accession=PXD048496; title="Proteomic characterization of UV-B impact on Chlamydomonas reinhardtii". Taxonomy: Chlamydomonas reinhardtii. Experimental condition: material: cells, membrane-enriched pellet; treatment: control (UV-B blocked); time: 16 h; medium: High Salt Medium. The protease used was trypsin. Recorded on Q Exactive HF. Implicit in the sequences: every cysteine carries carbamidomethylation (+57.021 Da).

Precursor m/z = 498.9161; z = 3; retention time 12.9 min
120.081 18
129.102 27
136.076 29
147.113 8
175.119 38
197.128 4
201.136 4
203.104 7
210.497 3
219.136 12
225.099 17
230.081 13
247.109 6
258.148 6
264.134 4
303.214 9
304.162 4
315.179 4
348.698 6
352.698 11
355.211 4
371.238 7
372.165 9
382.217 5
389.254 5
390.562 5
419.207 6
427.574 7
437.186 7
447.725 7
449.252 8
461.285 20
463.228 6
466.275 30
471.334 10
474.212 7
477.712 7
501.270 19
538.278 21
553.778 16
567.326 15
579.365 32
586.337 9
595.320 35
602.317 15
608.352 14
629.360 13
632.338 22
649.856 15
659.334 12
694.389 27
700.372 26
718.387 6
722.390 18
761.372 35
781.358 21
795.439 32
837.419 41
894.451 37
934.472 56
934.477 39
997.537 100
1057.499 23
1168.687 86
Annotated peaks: 120.081 (immonium F), 136.076 (immonium Y), 175.119 (y1), 225.099 (b2), 303.214 (y2), 372.165 (b3), 449.252 (y3-NH3), 466.275 (y3), 553.778 (y9-NH3^2), 579.365 (y4), 694.389 (y5), 795.439 (y6)
Leading candidate: SHFQEATDIYKR
Certainty: 99%
PTMs: none; Precursor mass error: +0.1 ppm; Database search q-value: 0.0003; Order not shown by the fragments: S1-H2, Q4-A6